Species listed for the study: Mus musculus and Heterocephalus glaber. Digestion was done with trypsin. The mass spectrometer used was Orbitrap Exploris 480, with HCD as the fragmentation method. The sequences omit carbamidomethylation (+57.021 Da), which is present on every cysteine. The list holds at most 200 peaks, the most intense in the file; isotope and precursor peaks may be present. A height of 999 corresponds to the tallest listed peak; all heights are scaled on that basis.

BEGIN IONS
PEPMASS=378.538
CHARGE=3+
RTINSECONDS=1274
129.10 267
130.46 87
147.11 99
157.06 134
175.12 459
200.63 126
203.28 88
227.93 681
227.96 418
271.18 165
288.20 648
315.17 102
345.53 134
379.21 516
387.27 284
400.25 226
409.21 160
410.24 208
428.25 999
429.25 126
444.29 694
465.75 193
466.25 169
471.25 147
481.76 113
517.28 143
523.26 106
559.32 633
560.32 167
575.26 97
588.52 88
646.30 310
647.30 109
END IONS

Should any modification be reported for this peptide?
Yes, namely oxidation on M5.

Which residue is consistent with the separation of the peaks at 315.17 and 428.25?
Subtraction gives 113.08, which matches the residue mass of leucine or isoleucine (L/I) (113.08).

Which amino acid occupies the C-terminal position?
R (arginine).

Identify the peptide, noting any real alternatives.
1. KGEIM(ox)DGVIR - 0.99

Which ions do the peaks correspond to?
175.12: y1+ | 288.20: y2+ | 387.27: y3+ | 444.29: y4+ | 559.32: y5+ | 315.17: b3+ | 428.25: b4+ | 271.18: y2-NH3+ | 410.24: b4-H2O+ | 400.25: a4+ | 429.25: b4+ isotope

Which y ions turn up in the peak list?
y1, y2, y3, y4 and y5.

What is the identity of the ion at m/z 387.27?
Ion y3+ is the peak at m/z 387.27: the last 3 residues (VIR), charge 1+.